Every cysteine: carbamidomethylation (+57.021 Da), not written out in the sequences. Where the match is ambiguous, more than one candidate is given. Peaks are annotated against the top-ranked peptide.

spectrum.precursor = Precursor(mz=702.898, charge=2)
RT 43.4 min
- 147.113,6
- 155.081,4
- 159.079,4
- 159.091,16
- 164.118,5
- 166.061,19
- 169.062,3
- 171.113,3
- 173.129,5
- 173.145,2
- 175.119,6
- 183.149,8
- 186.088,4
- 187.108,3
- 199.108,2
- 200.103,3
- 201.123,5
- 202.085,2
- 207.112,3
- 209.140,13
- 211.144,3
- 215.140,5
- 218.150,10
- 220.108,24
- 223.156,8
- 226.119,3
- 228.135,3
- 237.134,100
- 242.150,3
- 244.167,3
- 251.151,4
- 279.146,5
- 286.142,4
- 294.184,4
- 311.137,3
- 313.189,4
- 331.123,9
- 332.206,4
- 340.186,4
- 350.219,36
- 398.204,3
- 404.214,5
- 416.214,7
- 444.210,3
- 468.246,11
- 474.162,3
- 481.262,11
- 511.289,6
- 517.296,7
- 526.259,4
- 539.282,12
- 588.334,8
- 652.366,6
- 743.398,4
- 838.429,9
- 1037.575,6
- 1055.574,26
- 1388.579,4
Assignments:
147.113 → y1
218.150 → y2
404.214 → y4
517.296 → y5
588.334 → y6
1055.574 → y10
237.134 → b2
350.219 → b3
201.123 → y2-NH3
332.206 → b3-H2O
209.140 → a2
183.149 → int IP-CO
200.103 → int QA
211.144 → int IP
223.156 → int HI-CO
251.151 → int HI
313.189 → int QAL
340.186 → int PLE
468.246 → int PLEQ
539.282 → int PLEQA
652.366 → int PLEQAL
Suggested sequence: VHIPLEQALADAK - secure, 99%
Modified residues: none
Molecular formula: C63H105N17O19
Bonds covered: 7 of 12
Protein: Heat shock protein hsp88 (MMYC01_200975, A0A175WGF5)
Residues the ladder does not order: V1-H2, P4-Q7, A10-D11

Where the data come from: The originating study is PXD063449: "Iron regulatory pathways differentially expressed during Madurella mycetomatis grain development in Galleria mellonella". The sample was sourced from Madurella mycetomatis. Recorded for this sample: strain: MM55; material: mycelia; treatment: iron limitation; time: 7 days; medium: iron-deplete yeast nitrogen base with glucose and glutamine, pH 6.5; extract: SDS lysate, FASP tryptic digest. Protease used: trypsin. Instrument used: Q Exactive. Fragmentation used: HCD.